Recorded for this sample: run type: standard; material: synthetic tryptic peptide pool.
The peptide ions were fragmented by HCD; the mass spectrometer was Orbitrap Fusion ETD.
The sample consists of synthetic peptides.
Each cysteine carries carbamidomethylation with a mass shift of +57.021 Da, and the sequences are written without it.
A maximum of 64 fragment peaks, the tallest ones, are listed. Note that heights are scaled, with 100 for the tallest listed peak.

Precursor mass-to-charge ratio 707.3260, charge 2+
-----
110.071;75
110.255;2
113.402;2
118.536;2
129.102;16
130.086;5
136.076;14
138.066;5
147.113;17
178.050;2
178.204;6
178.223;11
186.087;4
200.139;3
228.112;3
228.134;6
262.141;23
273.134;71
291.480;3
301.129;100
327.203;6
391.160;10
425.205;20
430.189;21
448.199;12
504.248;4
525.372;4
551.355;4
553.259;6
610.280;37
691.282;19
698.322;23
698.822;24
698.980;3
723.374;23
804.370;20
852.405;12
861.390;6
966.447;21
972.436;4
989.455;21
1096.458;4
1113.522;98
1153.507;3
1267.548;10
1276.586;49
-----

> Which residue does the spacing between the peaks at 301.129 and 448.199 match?
With a residue mass of 147.068, phenylalanine (F) matches the gap of 147.070.

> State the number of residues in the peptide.
It contains 11 residues.

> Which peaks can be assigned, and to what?
110.071,imm H
129.102,y1-H2O
130.086,y1-NH3
136.076,imm Y
147.113,y1
186.087,internal GQ
262.141,y2
273.134,a2
301.129,b2
391.160,internal FNE
425.205,y3
430.189,b3-H2O
448.199,b3
504.248,internal FNEI
553.259,y4
610.280,y5
691.282,b5
698.322,precursor-H2O++
698.822,precursor-NH3++
723.374,y6
804.370,b6
852.405,y7
861.390,b7
966.447,y8
972.436,b8-NH3
989.455,b8
1113.522,y9
1267.548,b10
1276.586,y10

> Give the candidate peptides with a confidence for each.
HYFNEIGQYDK, probability 0.99